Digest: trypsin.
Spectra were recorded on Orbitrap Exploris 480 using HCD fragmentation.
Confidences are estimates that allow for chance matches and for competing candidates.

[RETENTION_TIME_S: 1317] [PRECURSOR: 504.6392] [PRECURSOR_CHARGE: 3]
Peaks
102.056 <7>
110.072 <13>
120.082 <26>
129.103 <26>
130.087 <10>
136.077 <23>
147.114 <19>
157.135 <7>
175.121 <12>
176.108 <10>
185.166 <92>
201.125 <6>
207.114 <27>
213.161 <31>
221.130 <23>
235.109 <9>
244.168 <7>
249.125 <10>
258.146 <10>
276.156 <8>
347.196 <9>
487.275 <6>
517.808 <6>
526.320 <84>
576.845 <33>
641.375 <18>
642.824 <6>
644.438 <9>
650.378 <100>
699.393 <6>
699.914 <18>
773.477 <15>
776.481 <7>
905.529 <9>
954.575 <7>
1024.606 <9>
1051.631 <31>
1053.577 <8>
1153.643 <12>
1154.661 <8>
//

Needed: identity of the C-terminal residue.
K, lysine.

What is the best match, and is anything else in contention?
{"LVFTPVRPVGVAEK": "secure"}

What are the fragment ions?
* 147.114 = y1+
* 276.156 = y2+
* 347.196 = y3+
* 954.575 = y9+
* 1051.631 = y10+
* 526.320 = y10++
* 576.845 = y11++
* 650.378 = y12++
* 699.914 = y13++
* 213.161 = b2+
* 129.103 = y1-H2O+
* 130.087 = y1-NH3+
* 258.146 = y2-H2O+
* 517.808 = y10-NH3++
* 641.375 = y12-H2O++
* 185.166 = a2+
* 221.130 = internal-FT-CO
* 249.125 = internal-FT
* 102.056 = immonium E
* 120.082 = immonium F

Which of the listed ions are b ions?
b2.

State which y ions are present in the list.
y1, y2, y3, y9, y10, y11, y12 and y13.

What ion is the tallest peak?
m/z 650.378 = y12++; the last 12 residues (FTPVRPVGVAEK), charge 2+.

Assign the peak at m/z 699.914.
The peak at m/z 699.914 belongs to y13++, i.e. the last 13 residues (VFTPVRPVGVAEK), charge 2+.